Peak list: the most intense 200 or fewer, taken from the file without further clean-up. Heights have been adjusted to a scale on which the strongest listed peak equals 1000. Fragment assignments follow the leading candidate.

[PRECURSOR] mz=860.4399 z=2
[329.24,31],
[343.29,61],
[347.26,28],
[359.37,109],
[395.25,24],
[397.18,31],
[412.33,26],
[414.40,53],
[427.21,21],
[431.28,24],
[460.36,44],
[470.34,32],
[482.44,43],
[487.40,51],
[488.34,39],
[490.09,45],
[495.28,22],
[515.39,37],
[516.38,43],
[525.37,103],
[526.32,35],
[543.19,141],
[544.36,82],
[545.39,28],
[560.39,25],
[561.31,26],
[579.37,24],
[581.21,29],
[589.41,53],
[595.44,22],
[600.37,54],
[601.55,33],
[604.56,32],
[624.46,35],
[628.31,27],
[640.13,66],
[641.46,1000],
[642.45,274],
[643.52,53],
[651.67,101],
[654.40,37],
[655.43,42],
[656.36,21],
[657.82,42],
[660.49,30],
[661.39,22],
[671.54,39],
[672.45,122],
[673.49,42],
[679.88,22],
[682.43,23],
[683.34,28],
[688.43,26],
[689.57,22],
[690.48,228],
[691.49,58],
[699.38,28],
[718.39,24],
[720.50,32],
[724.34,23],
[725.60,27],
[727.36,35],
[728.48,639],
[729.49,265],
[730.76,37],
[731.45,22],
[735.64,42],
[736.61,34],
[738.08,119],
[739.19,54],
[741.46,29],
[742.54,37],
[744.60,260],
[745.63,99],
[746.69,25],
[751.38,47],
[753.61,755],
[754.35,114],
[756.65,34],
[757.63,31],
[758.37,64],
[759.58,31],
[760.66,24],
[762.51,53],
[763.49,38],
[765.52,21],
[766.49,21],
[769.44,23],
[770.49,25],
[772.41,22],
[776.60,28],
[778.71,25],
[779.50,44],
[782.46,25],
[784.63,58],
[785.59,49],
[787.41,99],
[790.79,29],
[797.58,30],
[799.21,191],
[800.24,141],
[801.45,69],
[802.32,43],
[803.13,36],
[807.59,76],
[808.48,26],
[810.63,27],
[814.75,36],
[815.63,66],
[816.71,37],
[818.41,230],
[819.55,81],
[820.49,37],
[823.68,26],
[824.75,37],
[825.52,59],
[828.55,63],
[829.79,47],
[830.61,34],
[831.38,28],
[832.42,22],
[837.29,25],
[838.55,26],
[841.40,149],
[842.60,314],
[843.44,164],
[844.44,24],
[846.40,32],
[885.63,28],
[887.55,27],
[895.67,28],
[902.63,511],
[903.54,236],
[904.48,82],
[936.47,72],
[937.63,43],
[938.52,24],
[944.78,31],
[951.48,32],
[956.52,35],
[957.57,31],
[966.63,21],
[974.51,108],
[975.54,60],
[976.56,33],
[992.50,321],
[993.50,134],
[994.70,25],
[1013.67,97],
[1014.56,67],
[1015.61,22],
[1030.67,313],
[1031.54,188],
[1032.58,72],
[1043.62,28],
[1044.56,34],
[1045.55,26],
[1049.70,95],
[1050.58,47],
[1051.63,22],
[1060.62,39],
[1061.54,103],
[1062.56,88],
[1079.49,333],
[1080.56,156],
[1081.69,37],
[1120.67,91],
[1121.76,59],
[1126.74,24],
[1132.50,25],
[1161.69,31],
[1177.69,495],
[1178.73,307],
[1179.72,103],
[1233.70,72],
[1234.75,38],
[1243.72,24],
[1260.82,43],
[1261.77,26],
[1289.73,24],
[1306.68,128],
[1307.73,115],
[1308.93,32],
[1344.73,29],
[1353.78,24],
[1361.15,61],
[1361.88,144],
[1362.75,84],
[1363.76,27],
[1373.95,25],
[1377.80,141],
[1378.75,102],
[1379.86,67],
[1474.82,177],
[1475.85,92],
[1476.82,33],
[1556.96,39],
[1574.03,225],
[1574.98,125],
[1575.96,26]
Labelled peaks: y6 at 641.46; y13^2 at 753.61; y7 at 728.48; y8 at 902.63; y10 at 1177.69; b9 at 1079.49; b8 at 992.50; y9 at 1030.67; y10 M+1 at 1178.73; y6 M+1 at 642.45; y7 M+1 at 729.49; y8 M+1 at 903.54; b7 at 818.41; b6 at 690.48; b14 at 1574.03; y9 M+1 at 1031.54; b13 at 1474.82; b9 M+1 at 1080.56; b12 at 1361.88; y12 at 1377.80; b5 at 543.19; b8 M+1 at 993.50; y11 at 1306.68; b14 M+1 at 1574.98; b6-H2O at 672.45; y11 M+1 at 1307.73; y3 at 359.37; b8-H2O at 974.51; b5-H2O at 525.37; b9-H2O at 1061.54; y12 M+1 at 1378.75; y9-NH3 at 1013.67; b13 M+1 at 1475.85; b12 M+1 at 1362.75; b7 M+1 at 819.55; b11 at 1233.70; y9-NH3 M+1 at 1014.56; b3 at 343.29; b6 M+1 at 691.49; b4 at 414.40; y4 at 487.40; b11 M+1 at 1234.75; a5 at 515.39; b12-NH3 at 1344.73
Leading candidate: TIQAEFQC(+71.04)SPGQIVK
Estimated probability: 90%
Calculated mass: 1718.8662 Da
Precursor error: -0.5 ppm
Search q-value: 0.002
Protein match: CCN family member 3 (CCN3, P48745)
Location: 308-322
Measured neutral mass: 1718.865 Da
Stretches of unproven order: T1-I2, P10-G11

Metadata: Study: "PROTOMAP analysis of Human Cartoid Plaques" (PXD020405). Sample from Homo sapiens. Experimental condition: material: carotid atherosclerotic plaque tissue; clinical group: carotid atherosclerosis; method: SDS-PAGE in-gel tryptic digest, label-free LC-MS/MS; fraction: gel band 11. Digestion protease: trypsin. Fragmentation was done with CID. MS2 resolution: low (0.5 m/z tolerance).